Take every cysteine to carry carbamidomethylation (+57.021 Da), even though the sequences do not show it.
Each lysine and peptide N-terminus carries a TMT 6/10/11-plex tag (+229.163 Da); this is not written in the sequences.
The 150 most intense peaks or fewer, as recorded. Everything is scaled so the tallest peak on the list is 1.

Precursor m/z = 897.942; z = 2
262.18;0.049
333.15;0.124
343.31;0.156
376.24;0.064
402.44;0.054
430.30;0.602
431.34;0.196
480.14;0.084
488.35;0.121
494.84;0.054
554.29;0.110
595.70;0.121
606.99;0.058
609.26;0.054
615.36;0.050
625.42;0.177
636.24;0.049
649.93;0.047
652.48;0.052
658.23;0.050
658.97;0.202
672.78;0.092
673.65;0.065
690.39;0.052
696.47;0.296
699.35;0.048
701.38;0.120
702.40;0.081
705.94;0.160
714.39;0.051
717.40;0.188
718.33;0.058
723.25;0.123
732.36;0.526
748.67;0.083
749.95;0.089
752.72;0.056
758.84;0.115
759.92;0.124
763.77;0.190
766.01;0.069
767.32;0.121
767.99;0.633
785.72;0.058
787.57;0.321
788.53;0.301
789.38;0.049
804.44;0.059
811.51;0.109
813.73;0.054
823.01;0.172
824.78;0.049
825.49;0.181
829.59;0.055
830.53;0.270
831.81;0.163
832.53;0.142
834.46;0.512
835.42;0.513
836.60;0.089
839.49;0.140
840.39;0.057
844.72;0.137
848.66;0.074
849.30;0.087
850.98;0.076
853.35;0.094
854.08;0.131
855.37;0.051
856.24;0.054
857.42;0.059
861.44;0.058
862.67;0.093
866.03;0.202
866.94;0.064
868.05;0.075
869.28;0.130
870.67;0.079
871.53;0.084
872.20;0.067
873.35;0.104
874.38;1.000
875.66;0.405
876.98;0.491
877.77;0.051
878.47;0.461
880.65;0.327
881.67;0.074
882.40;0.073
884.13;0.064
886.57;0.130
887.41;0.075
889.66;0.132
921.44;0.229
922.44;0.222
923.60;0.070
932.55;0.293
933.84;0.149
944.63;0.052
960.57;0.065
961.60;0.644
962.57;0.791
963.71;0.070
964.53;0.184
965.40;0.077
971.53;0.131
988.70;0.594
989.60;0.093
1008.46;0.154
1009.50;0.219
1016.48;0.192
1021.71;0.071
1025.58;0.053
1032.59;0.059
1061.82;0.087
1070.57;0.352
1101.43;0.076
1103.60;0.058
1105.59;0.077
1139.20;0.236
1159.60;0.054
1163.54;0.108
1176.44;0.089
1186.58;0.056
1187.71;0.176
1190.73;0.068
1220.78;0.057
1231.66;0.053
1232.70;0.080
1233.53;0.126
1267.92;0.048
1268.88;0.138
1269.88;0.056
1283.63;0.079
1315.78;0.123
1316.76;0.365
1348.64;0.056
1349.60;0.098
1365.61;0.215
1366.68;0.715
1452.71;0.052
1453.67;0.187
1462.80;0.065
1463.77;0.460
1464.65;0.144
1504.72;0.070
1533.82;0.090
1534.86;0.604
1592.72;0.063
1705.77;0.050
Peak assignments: 262.18 (y2 +QD) | 333.15 (y3 +A) | 480.14 (y4 +F) | 609.26 (y5 +E) | 834.46 (y7 +PQ) | 921.44 (y8 +S) | 1008.46 (y9 +S) | 1365.61 (y12 +PPY) | 1452.71 (y13 +S) | 343.31 (b1 +L) | 430.30 (b2 +S) | 787.57 (b5 +PPY) | 874.38 (b6 +S) | 961.60 (b7 +S) | 1186.58 (b9 +PQ) | 1315.78 (b10 +E) | 1462.80 (b11 +F) | 1533.82 (b12 +A) | 1348.64 (y12-NH3) | 402.44 (a2) | 431.34 (b2 13C)
Peptide: LSPPYSSPQEFAQD
Match probability: 99%
Molecular formula: C78[13C]4H120N17[15N]O27
Theoretical neutral mass: 1793.8675 Da
Bonds covered: 9 of 13
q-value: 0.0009
Species: Homo sapiens
Observed mass: 1793.869 Da
Cleavage: one end was not made by the enzyme
Stretches of unproven order: P3-Y5, P8-Q9, Q13-D14

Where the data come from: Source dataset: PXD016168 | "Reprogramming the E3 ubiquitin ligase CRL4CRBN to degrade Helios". Sampled organism(s): Homo sapiens. Sample conditions: run type: fraction series; strain: Jurkat; material: cells; health: T-cell acute lymphoblastic leukemia cell line; time: 4 hours; tmt channels: vehicle (DMSO) x3, ALV1 1 µM, ALV2 1 µM; fraction: 22. Peptides were generated by digestion with trypsin. The fragmentation method was CID, and the measurements were made on Orbitrap Fusion Lumos. Expect fragment mass errors of up to 0.5 m/z.